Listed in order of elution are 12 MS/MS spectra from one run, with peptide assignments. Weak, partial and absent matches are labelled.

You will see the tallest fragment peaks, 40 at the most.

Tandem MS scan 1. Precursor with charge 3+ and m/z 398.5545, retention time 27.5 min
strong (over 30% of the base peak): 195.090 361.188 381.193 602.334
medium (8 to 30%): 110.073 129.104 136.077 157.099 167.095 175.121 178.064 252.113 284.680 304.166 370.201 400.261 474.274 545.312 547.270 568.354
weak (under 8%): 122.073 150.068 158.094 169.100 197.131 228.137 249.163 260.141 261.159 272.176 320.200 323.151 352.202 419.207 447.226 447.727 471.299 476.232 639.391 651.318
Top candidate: TIHPGIQADGGK
Probability correct: 0.30
Runners-up: something unlisted (0.70)
Neutral mass: 1192.642 Da
Assignments: {"261.159": "y3", "447.226": "y5", "352.202": "b3", "197.131": "b2-H2O", "110.073": "H immonium"}

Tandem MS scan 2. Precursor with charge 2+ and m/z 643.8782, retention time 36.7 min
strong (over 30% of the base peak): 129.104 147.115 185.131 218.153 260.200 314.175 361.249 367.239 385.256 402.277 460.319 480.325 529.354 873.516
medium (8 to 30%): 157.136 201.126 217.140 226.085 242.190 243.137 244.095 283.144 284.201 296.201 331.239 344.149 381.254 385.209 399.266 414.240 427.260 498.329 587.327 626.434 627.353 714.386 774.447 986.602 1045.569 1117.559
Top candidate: GDKIVVESALQK
Probability correct: 0.70
Runners-up: GDKIVVESAQLK (0.10); something unlisted (0.20)
Neutral mass: 1285.742 Da
Assignments, taking the likeliest candidate: {"147.115": "y1", "774.447": "y7", "873.516": "y8", "986.602": "y9", "414.240": "b4", "129.104": "y1-H2O", "283.144": "b3-H2O"}

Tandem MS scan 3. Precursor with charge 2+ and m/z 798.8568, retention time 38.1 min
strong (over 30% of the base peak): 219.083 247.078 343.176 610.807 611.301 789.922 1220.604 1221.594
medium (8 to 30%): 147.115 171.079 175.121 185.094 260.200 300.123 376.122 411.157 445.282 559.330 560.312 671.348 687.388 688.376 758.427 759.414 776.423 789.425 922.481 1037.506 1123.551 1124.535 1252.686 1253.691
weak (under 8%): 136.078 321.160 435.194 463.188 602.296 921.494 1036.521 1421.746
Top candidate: DMEPSDYAQN(deam)GQLK
Probability correct: 0.98
Monoisotopic mass: 1595.6774 Da; Backbone bonds with an ion: 11 of 13; Protein's organism: Carnobacterium maltaromaticum; Neutral mass: 1595.699 Da
Assignments: {"147.115": "y1", "260.200": "y2", "445.282": "y4", "560.312": "y5", "688.376": "y6", "759.414": "y7", "922.481": "y8", "1037.506": "y9", "1124.535": "y10", "1221.594": "y11", "611.301": "y11 2+", "247.078": "b2", "376.122": "b3", "671.348": "y6-NH3", "602.296": "y11-H2O 2+", "219.083": "a2", "185.094": "int PS", "300.123": "int PSD", "463.188": "int PSDY", "136.078": "Y immonium"}

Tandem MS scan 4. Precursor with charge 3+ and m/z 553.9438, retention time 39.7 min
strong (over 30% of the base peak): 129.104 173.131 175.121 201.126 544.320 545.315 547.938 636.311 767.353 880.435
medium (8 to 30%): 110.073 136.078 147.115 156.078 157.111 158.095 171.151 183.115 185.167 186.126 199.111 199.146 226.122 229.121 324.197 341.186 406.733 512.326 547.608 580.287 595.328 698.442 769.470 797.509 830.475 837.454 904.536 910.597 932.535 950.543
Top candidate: QENKPDYFDRLPH at M+1
Probability correct: 0.30
Runners-up: something unlisted (0.70)
Neutral mass: 1658.810 Da (M+1 peak)
Assignments: {"156.078": "y1", "580.287": "y9 2+", "547.608": "precursor-H2O 3+", "110.073": "H immonium", "136.078": "Y immonium", "547.938": "precursor-H2O 3+ isotope"}

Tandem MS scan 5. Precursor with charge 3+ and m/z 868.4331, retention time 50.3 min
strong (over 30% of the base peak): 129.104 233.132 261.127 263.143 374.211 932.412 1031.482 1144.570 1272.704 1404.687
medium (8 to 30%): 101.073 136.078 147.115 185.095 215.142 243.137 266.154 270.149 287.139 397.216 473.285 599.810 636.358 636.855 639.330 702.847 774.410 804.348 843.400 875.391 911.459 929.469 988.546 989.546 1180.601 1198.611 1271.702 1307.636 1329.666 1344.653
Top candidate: ELIKNEDSPATPYIVGAYEDSYK at M+1
Probability correct: 0.90
Monoisotopic mass: 2601.2486 Da; Backbone bonds with an ion: 11 of 22; Protein's organism: Carnobacterium maltaromaticum; Neutral mass: 2602.277 Da (M+1 peak)
Assignments: {"147.115": "y1", "397.216": "y3", "804.348": "y6", "875.391": "y7", "932.412": "y8", "1031.482": "y9", "1144.570": "y10", "1307.636": "y11", "1404.687": "y12", "702.847": "y12 2+", "243.137": "b2", "929.469": "b8", "1198.611": "b11", "599.810": "b11 2+", "129.104": "y1-H2O", "911.459": "b8-H2O", "1180.601": "b11-H2O", "639.330": "b12-H2O 2+", "215.142": "a2", "185.095": "int SP", "233.132": "int PY-CO", "261.127": "int PY", "270.149": "int PAT", "374.211": "int PYI", "473.285": "int PYIV", "136.078": "Y immonium"}

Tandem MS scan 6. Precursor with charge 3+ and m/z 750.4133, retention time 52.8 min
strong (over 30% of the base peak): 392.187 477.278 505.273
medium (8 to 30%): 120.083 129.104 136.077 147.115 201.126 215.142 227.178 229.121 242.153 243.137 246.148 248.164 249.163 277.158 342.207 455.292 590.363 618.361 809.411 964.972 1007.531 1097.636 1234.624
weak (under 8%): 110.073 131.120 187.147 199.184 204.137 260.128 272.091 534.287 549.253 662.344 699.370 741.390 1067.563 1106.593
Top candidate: TGTLTNGILAVDTIHSTATFSK at M+1
Probability correct: 0.30
Runners-up: QRQSQIRNFSIIAHIDHGK at M+1 (0.20); something unlisted (0.50)
Neutral mass: 2248.218 Da (M+1 peak)
Assignments, taking the likeliest candidate: {"147.115": "y1", "277.158": "y5 2+", "741.390": "y7", "260.128": "b3", "110.073": "H immonium", "120.083": "F immonium"}

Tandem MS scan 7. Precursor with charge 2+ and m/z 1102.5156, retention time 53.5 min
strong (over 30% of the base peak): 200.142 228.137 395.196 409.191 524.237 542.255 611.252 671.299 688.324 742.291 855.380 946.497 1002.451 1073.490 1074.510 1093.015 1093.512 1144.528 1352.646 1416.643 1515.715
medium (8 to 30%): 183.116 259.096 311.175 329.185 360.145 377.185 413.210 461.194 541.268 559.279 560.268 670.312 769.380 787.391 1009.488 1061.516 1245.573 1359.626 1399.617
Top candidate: QVTTEEVGNTAAFLMSDM(ox)SR at M+1
Probability correct: 0.99
Monoisotopic mass: 2201.9933 Da; Backbone bonds with an ion: 14 of 19; Protein's organism: Carnobacterium maltaromaticum; Neutral mass: 2203.017 Da (M+1 peak)
Assignments: {"409.191": "y3", "611.252": "y5", "742.291": "y6", "855.380": "y7", "1002.451": "y8", "1073.490": "y9", "1144.528": "y10", "1245.573": "y11", "1359.626": "y12", "1416.643": "y13", "1515.715": "y14", "228.137": "b2", "329.185": "b3", "559.279": "b5", "688.324": "b6", "787.391": "b7", "1009.488": "y9-CH4SO", "1352.646": "y13-CH4SO", "1399.617": "y13-NH3", "311.175": "b3-H2O", "413.210": "b4-NH3", "541.268": "b5-H2O", "542.255": "b5-NH3", "670.312": "b6-H2O", "671.299": "b6-NH3", "769.380": "b7-H2O", "200.142": "a2", "1093.015": "precursor-H2O 2+", "1093.512": "precursor-NH3 2+", "259.096": "int EE", "360.145": "int TEE", "461.194": "int TTEE"}

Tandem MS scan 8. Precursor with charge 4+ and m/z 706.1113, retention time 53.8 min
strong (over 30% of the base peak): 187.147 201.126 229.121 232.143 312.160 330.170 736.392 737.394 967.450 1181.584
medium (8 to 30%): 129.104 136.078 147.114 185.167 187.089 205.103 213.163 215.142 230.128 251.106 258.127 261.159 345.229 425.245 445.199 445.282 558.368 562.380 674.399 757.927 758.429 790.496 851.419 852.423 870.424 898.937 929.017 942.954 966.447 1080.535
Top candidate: VILHVIDM(ox)SGSEGRDPFDDYLAINK at M+1
Probability correct: 0.90
Monoisotopic mass: 2819.3800 Da; Backbone bonds with an ion: 9 of 24; Protein's organism: Carnobacterium maltaromaticum; Neutral mass: 2820.416 Da (M+1 peak)
Assignments: {"147.114": "y1", "261.159": "y2", "445.282": "y4", "558.368": "y5", "870.424": "y15 2+", "898.937": "y16 2+", "213.163": "b2", "562.380": "b5", "790.496": "b7", "129.104": "y1-H2O", "185.167": "a2", "136.078": "Y immonium"}

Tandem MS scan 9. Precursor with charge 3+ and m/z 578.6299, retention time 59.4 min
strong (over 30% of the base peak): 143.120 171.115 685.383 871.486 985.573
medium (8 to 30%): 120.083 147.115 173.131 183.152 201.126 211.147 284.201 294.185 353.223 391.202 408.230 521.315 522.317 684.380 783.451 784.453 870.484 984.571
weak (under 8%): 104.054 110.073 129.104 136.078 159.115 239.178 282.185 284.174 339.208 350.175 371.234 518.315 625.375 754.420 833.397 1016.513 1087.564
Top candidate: PLFGTMADFEELVHK
Probability correct: 0.90
Monoisotopic mass: 1732.8494 Da; Backbone bonds with an ion: 8 of 14; Protein's organism: Carnobacterium maltaromaticum; Neutral mass: 1732.868 Da
Assignments: {"147.115": "y1", "284.174": "y2", "625.375": "y5", "754.420": "y6", "1016.513": "y8", "1087.564": "y9", "211.147": "b2", "833.397": "b8", "129.104": "y1-H2O", "183.152": "a2", "104.054": "M immonium", "110.073": "H immonium", "120.083": "F immonium"}

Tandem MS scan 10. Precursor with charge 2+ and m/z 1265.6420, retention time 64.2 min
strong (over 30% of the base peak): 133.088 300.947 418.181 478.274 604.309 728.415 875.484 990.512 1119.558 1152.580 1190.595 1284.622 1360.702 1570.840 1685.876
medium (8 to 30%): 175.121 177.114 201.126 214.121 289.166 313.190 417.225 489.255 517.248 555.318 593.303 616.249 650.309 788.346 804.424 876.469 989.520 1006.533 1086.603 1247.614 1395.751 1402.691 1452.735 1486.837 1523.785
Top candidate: SQFGMVLQDAWLYNASISDNIR at M+2
Probability correct: 0.55
Runners-up: SQFGMVLQDAWLYN(deam)ASISDNIR at M+1 (0.25); something unlisted (0.20)
Neutral mass: 2529.269 Da (M+2 peak)
Assignments, taking the likeliest candidate: {"175.121": "y1", "604.309": "y5", "804.424": "y7", "875.484": "y8", "989.520": "y9", "1152.580": "y10", "650.309": "b6", "1247.614": "y11-H2O"}

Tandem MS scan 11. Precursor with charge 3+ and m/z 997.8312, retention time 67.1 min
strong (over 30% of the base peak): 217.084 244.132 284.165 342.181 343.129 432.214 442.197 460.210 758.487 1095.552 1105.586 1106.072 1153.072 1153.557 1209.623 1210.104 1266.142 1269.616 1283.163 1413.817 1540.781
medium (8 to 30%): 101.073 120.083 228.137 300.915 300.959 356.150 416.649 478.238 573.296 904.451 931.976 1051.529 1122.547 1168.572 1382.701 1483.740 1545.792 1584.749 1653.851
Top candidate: SESGVIIDPFFLTPDHLVSDAEELM(ox)GR at M+1
Probability correct: 0.60
Runners-up: something unlisted (0.40)
Neutral mass: 2990.472 Da (M+1 peak)
Assignments: {"1584.749": "y14", "1095.552": "y19 2+", "1153.072": "y20 2+", "1266.142": "y22 2+", "217.084": "b2", "460.210": "b5", "573.296": "b6", "343.129": "b4-H2O", "442.197": "b5-H2O", "432.214": "a5", "244.132": "int SGV", "120.083": "F immonium"}

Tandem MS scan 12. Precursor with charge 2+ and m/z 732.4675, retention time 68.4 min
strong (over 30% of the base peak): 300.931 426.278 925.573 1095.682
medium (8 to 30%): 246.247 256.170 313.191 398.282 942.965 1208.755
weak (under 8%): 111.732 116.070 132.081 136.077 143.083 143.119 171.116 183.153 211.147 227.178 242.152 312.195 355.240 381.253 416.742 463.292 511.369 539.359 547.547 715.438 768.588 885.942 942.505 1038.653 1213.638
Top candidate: AAIIGIPLGIWIAR
Probability correct: 0.90
Monoisotopic mass: 1462.9024 Da; Backbone bonds with an ion: 6 of 13; Protein's organism: Carnobacterium maltaromaticum; Neutral mass: 1462.920 Da
Assignments: {"715.438": "y6", "925.573": "y8", "463.292": "y8 2+", "1038.653": "y9", "1095.682": "y10", "1208.755": "y11", "143.083": "b2", "256.170": "b3", "426.278": "b5", "539.359": "b6", "398.282": "a5", "511.369": "a6", "143.119": "int IG-CO", "171.116": "int IG", "183.153": "int IP-CO", "211.147": "int IP", "227.178": "int II", "355.240": "int AIIG", "381.253": "int IGIP"}

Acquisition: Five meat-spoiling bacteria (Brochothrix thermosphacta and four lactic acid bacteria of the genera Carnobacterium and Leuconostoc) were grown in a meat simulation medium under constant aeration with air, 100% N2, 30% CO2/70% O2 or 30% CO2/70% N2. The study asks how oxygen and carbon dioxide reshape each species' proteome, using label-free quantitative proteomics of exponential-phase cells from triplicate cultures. Recorded for this sample: material: bacterial cells; medium: meat simulation medium; time: exponential growth phase. The enzyme used for digestion was trypsin. Spectra were recorded on Q Exactive HF-X using HCD fragmentation.